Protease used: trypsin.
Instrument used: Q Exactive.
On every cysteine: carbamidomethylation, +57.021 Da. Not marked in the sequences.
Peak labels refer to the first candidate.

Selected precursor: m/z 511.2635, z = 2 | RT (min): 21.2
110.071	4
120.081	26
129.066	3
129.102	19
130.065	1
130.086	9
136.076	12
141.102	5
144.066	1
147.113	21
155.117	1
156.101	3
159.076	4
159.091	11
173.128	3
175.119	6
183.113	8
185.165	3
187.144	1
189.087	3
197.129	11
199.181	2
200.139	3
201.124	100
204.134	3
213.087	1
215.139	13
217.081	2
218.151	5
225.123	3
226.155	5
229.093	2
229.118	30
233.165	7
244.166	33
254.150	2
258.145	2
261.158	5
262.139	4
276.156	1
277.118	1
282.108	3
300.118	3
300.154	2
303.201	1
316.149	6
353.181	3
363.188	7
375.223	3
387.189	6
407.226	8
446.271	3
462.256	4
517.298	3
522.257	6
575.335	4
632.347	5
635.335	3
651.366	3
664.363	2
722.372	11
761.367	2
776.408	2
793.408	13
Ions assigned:
201.124,a2
244.166,y2
229.118,b2
147.113,y1
129.102,y1-18
793.408,y7
136.076,immonium Y
722.372,y6
130.086,y1-17
407.226,y3
387.189,b4
522.257,y4
316.149,SID internal
226.155,y2-18
159.076,AS internal
635.335,y5
300.154,b3
Peptide call: DLASIDYPK (very strong)
Molecular formula: C46H72N10O16
Theoretical neutral mass: 1020.5128 Da
Precursor mass error: -0.3 ppm
Matched intensity: 60%
Backbone bonds with an ion: 7 of 8
Residues the ladder does not order: D1-L2